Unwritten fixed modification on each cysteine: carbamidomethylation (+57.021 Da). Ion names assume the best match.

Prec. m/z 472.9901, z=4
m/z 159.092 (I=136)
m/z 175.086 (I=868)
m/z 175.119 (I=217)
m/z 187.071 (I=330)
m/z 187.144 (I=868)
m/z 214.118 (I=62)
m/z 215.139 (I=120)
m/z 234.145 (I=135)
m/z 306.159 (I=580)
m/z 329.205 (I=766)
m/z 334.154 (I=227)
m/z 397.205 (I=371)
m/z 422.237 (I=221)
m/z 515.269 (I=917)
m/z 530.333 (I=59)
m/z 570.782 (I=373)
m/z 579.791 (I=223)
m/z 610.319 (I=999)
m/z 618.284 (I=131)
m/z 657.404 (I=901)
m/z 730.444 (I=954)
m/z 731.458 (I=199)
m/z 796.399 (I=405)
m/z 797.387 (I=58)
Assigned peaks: 175.119 [y1], 657.404 [y5], 329.205 [y5++], 422.237 [y7++], 515.269 [y9++], 579.791 [y10++], 618.284 [b5], 570.782 [y10-H2O++]
Leading candidate: QFLDNLEGEADPEKKR
Conf.: 90%
Mods: none
Explained intensity: 37%
Bond coverage: 6 of 15
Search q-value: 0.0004
From protein: GMP synthase [glutamine-hydrolyzing] (guaA, Q88P21)
Position in protein: 293-308
Precursor neutral mass: 1887.931 Da

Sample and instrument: Sampled organism(s): Pseudomonas putida KT2440. Conditions of this sample: strain: PaW85 (KT2440 isogenic); material: whole cells; genotype: wild type; medium: M9 glucose + casamino acids; time: mid-log phase. Digestion: trypsin. For these measurements the instrument was LTQ Orbitrap XL.